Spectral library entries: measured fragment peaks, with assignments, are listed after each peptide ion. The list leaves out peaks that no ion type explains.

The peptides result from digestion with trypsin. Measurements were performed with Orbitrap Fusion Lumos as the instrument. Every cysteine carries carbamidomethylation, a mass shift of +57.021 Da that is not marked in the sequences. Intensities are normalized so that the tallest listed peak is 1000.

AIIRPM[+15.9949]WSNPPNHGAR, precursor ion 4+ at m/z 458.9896
[157.134,899] [a2],
[159.092,195] [immonium W],
[175.119,261] [y1],
[185.128,149] [b2],
[212.103,67] [int. NP],
[270.193,129] [int. IR],
[303.177,137] [y3],
[326.171,239] [y6²⁺],
[366.184,105] [y7-NH3²⁺],
[374.697,964] [y7²⁺],
[440.238,159] [y4],
[441.233,59] [y15⁴⁺],
[514.281,147] [int. IRPM[+15.9949]],
[550.276,136] [y14³⁺],
[554.280,228] [y5],
[634.306,100] [y6-NH3],
[651.332,1000] [y6],
[731.359,81] [y7-NH3],
[748.385,615] [y7],
[862.428,115] [y8]
Confidence: near certain, 98%

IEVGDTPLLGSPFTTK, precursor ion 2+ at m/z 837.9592
[147.113,307] [y1],
[215.139,663] [a2],
[243.134,841] [b2],
[248.162,106] [y2],
[349.208,119] [y3],
[593.329,757] [y5],
[680.372,153] [y6],
[737.380,568] [y7],
[850.463,406] [y8],
[963.544,98] [y9],
[1060.601,1000] [y10],
[1161.642,106] [y11]
Confidence: very likely, 90%

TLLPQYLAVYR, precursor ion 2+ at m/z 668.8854
[136.076,152] [immonium Y],
[143.118,75] [int. AV-CO],
[158.092,102] [y1-NH3],
[171.113,48] [int. AV],
[175.119,190] [y1],
[183.149,54] [int. LP-CO],
[187.144,410] [a2],
[197.129,39] [b2-H2O],
[211.144,53] [int. LP],
[215.139,476] [b2],
[226.119,186] [int. PQ],
[338.183,45] [y2],
[389.180,49] [int. PQY],
[496.762,52] [y8-NH3²⁺],
[505.276,279] [y8²⁺],
[508.287,91] [y4],
[573.299,39] [int. PQYLA],
[621.371,110] [y5],
[784.432,350] [y6],
[895.461,43] [y7-NH3],
[912.489,185] [y7],
[1009.543,1000] [y8],
[1122.624,108] [y9]
Confidence: near certain, 99%

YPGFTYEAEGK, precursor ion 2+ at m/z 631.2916
[120.081,512] [immonium F],
[129.102,1000] [y1-H2O],
[130.086,294] [y1-NH3],
[136.076,753] [immonium Y],
[147.113,576] [y1],
[187.108,94] [y2-NH3],
[204.135,210] [y2],
[233.130,116] [a2],
[261.127,108] [b2],
[549.763,392] [y10²⁺],
[696.328,109] [y6],
[797.380,200] [y7],
[944.445,146] [y8],
[1001.468,414] [y9],
[1098.514,120] [y10]
Confidence: near certain, 99%